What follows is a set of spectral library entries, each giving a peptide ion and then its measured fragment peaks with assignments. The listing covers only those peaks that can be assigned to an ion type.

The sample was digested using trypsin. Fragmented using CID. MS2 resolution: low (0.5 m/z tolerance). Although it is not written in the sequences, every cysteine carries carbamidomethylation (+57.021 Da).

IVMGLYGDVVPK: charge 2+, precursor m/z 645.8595
244.2	52	y2+
343.2	23	y3+
344.1	10	b3+
486.3	12	a5+
514.3	36	b5+
539.9	100	y10++
614.2	51	y6+
615.2	21	y6+ isotope
677.3	25	b6+
678.3	13	b6+ isotope
777.3	69	y7+
778.3	32	y7+ isotope
947.4	34	y9+
1047.4	68	b10+
1048.4	33	b10+ isotope
1078.4	36	y10+
1079.4	30	y10+ isotope
Conf.: 0.99

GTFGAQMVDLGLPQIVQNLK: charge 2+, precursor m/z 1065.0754
502.3	8	y4+
601.3	9	y5+
774.3	10	b8-H2O+
792.3	6	b8+
889.2	5	b9-H2O+
907.4	7	b9+
939.5	100	y8+
940.5	54	y8+ isotope
986.5	5	y18++
1002.4	16	b10-H2O+
1020.4	15	b10+
1021.4	8	b10+ isotope
1052.6	11	y9+
1053.6	5	y9+ isotope
1109.6	43	y10+
1110.5	26	y10+ isotope
1172.4	28	b12-H2O+
1190.5	33	b12+
1191.4	17	b12+ isotope
1222.7	13	y11+
1223.6	8	y11+ isotope
1337.6	26	y12+
1338.7	22	y12+ isotope
1436.7	9	y13+
1437.7	7	y13+ isotope
1567.7	6	y14+
1627.7	8	b16+
1628.7	5	b16+ isotope
Conf.: 0.99

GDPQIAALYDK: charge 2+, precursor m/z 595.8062
425.1	4	y3+
509.9	100	y9++
538.2	4	y4+
582.1	7	b6+
609.2	5	y5+
680.2	10	y6+
681.3	4	y6+ isotope
766.4	6	b8+
767.3	4	b8+ isotope
793.7	10	y7+
Conf.: 0.99